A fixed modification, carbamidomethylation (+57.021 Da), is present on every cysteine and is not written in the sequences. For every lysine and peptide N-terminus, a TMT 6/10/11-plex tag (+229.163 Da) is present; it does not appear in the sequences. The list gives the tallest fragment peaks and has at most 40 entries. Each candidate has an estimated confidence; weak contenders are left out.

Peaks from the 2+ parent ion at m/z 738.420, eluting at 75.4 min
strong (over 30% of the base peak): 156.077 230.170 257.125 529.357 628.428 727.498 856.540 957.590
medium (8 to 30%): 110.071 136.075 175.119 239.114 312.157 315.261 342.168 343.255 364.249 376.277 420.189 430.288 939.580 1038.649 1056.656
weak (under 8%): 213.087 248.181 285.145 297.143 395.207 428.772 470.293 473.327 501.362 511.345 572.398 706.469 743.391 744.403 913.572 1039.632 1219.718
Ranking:
1) ISVVVETVYTH - 0.99
Theoretical neutral mass: 1474.8234 Da; Source protein: Dolichyl-diphosphooligosaccharide--protein glycosyltransferase subunit 1 (Rpn1, Q91YQ5); Protein positions: 128-138; Organism: Mus musculus
Peak labels: 110.071 is imm. H, 136.075 is imm. Y, 156.077 is y1, 230.170 is tag ion, 239.114 is y2-18, 257.125 is y2, 315.261 is a1, 343.255 is b1, 420.189 is y3, 430.288 is b2, 501.362 is a3, 511.345 is b3-18, 529.357 is b3, 628.428 is b4, 727.498 is b5, 856.540 is b6, 939.580 is b7-18, 957.590 is b7, 1038.649 is b8-18, 1056.656 is b8, 1219.718 is b9

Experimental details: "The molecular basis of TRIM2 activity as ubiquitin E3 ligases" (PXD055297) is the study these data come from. Organisms in this study: Homo sapiens and Mus musculus. The sample: method: TMT isobaric labelling, high pH reversed-phase fractionation, nanoLC-MS/MS DDA; fraction: fraction 3. Peptides were produced with trypsin as the protease. Which fragmentation method? HCD.